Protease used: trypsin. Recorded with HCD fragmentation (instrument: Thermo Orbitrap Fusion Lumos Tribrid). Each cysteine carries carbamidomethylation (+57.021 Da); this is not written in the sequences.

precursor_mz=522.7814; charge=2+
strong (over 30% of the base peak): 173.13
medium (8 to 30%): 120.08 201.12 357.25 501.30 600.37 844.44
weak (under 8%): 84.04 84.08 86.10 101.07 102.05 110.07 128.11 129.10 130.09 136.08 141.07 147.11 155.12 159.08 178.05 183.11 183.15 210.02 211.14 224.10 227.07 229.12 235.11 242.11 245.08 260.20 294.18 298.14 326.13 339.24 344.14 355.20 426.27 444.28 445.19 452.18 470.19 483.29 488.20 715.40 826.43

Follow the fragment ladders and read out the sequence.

Precursor neutral mass is 1043.548 Da (m/z 522.7814, charge state 2+).

The y series goes from the C-terminus, and its starting value is water plus a proton (19.018):
y1 147.11: +128.09 = K
y2 260.20: +113.09 = L/I
y3 357.25: +97.05 = P
y4 444.28: +87.03 = S
y5 501.30: +57.02 = G
y6 600.37: +99.07 = V
y7 715.40: +115.03 = D
y8 844.44: +129.04 = E
From the last y ion to the whole peptide (MH+): 200.12 = perhaps L/I + S, or T + V (order unknown)

Beginning at a proton (1.007), read the b ions from the N-terminus:
b2 201.12: +200.11 = perhaps L/I + S, or T + V (order unknown)
b4 445.19: +244.07 = perhaps D + E, or M(+15.99) + P (order unknown)

That gives (200.11 Da)EDVGSPLK; these steps do not settle the rest. L is written for L/I.

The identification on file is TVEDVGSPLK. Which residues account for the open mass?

TV weighs 200.116, for the gap of 200.11.
Calculated mass 1043.550 Da; observed 1043.548 Da.

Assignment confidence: 99%
Matched peaks: E-H2O immonium (84.04), K-NH3 immonium (84.08), L/I immonium (86.10), E immonium (102.05), y1-H2O (129.10), y1-NH3 (130.09), y1 (147.11), a2 (173.13), b2-H2O (183.11), internal-PL-CO (183.15), b2 (201.12), internal-PL (211.14), internal-GSP-H2O (224.10), internal-ED-H2O (227.07), internal-VE (229.12), internal-GSP (242.11), internal-ED (245.08), y2 (260.20), internal-VED-H2O (326.13), y3-H2O (339.24), internal-VED (344.14), internal-GSPL (355.20), y3 (357.25), y4-H2O (426.27), y4 (444.28), b4 (445.19), y5-H2O (483.29), y5 (501.30), y6 (600.37), y7 (715.40), y8-H2O (826.43), y8 (844.44)